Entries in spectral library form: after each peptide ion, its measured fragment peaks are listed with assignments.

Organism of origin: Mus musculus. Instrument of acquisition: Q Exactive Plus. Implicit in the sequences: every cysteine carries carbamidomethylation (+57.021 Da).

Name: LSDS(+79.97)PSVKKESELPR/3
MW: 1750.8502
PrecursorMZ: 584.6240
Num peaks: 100
126.055 16
129.102 100
130.086 10
136.076 26
147.113 20
157.133 8
158.092 12 y1-NH3+
169.097 8
173.128 32 a2+
175.119 27 y1+
181.097 12
186.087 8
195.113 16
199.107 9
201.070 7
201.123 23 b2+
209.091 17
210.025 12
211.009 12
212.102 7
219.079 8
226.154 9
233.164 69
234.144 8
237.134 10
240.134 7
247.074 16
261.159 48
270.145 12
272.088 7
272.171 11 y2+
277.118 9
304.095 9
321.177 9
336.165 10
346.150 33
364.161 15
385.174 8 b4-H3PO4+
385.255 11 y3+
421.911 18
429.737 8 y7++
445.211 17
446.917 15
454.261 40
456.254 11
460.225 32
461.268 11
470.265 17
471.237 21
473.283 45
485.260 21
491.276 10
493.787 9 y8++
514.268 14
520.772 12
535.311 18
547.261 8
551.965 20 precursor-H3PO4+++
573.311 30
575.274 48
588.307 12
592.330 13
601.330 23 y5+
626.354 7 y11-H2O++
632.362 61
635.361 71 y11++
664.361 11
669.873 34 y12-H3PO4++
670.385 51 y12-H3PO4++ M+1
680.888 63
681.389 77
690.342 9
699.300 9
718.870 13
727.385 70 y13-H3PO4++
730.375 25 y6+
736.378 42
736.906 15
737.391 11
761.898 9
770.901 91 y14-H3PO4++
773.426 9
776.383 13 y13++
779.366 7
780.372 9 b14-H2O++
781.377 10
804.410 81
811.392 7
819.889 36 y14++
842.472 8
858.469 17 y7+
869.414 8
922.436 30
939.523 19
941.470 7
983.445 13
986.566 12 y8+
1037.462 21
1069.613 10
1166.662 14
Reliability: highly likely